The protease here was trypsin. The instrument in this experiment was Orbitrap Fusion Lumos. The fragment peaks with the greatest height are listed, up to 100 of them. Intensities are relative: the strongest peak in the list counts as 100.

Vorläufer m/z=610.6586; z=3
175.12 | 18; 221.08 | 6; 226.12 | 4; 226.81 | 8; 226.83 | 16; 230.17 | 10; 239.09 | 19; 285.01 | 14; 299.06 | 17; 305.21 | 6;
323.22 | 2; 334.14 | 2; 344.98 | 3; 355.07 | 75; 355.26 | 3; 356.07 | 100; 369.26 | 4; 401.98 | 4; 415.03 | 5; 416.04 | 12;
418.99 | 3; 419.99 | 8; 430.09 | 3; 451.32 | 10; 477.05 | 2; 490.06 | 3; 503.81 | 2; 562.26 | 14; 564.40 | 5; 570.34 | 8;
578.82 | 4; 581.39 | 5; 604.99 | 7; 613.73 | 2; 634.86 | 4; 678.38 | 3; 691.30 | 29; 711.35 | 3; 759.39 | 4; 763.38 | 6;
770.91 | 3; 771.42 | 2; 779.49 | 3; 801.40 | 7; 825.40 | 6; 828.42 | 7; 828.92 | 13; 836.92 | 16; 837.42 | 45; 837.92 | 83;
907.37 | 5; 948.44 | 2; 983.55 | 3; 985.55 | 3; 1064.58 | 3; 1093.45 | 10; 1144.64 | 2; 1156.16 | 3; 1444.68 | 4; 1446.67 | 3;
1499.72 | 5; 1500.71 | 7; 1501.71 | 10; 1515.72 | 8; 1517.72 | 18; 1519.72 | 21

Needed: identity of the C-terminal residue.
Residue: arginine (R).

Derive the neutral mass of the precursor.
1828.954 Da; that is (m/z − 1.00728) times 3.

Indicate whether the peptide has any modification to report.
Yes; a TMTpro tag on the N-terminus, a TMTpro tag on K1 and deamidation on Q5.

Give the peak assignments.
175.12 (y1 +R), 562.26 (y5), 691.30 (y6 +Q(deam)), 907.37 (y8 +TD), 1093.45 (y9 +W), 369.26 (b1^2+ +(tmtpro)-K(tmtpro)), 570.34 (b4^2+ +WTD), 634.86 (b5^2+ +Q(deam)), 678.38 (b6^2+ +S), 770.91 (b8^2+ +GQ), 828.42 (b9^2+ +D), 604.99 (prec-NH3^3+), 305.21 (cleaved tag), 828.92 (b9^2+ isotope)

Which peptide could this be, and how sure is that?
1. (tmtpro)-K(tmtpro)WTDQ(deam)SGQDR, probability 99%

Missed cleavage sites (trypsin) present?
The count is 1, after K1.